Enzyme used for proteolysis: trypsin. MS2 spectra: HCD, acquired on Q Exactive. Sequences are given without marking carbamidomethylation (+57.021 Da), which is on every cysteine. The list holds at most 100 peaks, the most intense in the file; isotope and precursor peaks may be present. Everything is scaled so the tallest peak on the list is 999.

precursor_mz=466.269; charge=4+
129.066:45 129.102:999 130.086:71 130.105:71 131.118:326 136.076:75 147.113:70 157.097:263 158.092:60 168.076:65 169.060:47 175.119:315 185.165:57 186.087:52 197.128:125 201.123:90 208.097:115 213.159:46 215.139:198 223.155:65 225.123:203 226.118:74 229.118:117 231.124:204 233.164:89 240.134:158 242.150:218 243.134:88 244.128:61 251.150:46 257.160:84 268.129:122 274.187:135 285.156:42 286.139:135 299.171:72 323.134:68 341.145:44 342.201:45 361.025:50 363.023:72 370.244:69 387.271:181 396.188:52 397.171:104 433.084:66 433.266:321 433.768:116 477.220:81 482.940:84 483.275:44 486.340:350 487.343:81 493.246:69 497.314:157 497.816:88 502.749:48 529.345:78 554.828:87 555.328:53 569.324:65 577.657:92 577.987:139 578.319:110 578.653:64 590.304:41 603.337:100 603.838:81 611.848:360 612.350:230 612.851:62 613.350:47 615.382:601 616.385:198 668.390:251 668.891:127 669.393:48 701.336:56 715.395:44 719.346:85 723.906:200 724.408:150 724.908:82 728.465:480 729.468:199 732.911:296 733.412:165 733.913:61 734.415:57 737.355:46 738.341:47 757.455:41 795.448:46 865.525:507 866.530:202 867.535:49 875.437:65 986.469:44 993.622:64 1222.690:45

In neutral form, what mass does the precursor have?
Subtract 1.00728 from the m/z and multiply the result by 4: 1861.047 Da.

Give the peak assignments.
y1 175.119
y2 274.187
y3 387.271
y4 486.340
y5 615.382
y6 728.465
y7 865.525
y7++ 433.266
y8 993.622
y8++ 497.314
y9++ 554.828
y10 1222.690
y10++ 611.848
y11++ 668.390
y12++ 732.911
b2 242.150
b3 299.171
y1-NH3 158.092
y2-NH3 257.160
y3-NH3 370.244
y10-NH3++ 603.337
y12-H2O++ 723.906
b2-NH3 225.123
internal GV-CO 129.102
internal GV 157.097
internal VI-CO 185.165
internal QG 186.087
internal VE-CO 201.123
internal VI 213.159
internal EI-CO 215.139
internal HI-CO 223.155
internal VE 229.118
internal EI 243.134
internal DK 244.128
internal HI 251.150
internal GVE-H2O 268.129
internal QGV 285.156
internal GVE 286.139
internal VEI 342.201
internal GV-CO 13C 130.105
y7++ 13C 433.768
y4 13C 487.343
y8++ 13C 497.816
y9++ 13C 555.328
y10-NH3++ 13C 603.838
y10++ 13C 612.350
y10++ 13C2 612.851
y10++ 13C3 613.350
y5 13C 616.385
y11++ 13C 668.891
y11++ 13C2 669.393
y12-H2O++ 13C 724.408
y12-H2O++ 13C2 724.908
y6 13C 729.468
y12++ 13C 733.412
y12++ 13C2 733.913
y12++ 13C3 734.415
y7 13C 866.530
y7 13C2 867.535

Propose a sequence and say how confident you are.
LQGVEINDKHIEVIVR [99%]

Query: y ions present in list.
y1, y2, y3, y4, y5, y6, y7, y8, y9, y10, y11 and y12.

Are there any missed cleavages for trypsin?
The missed-cleavage count is 1, with no cut after K9.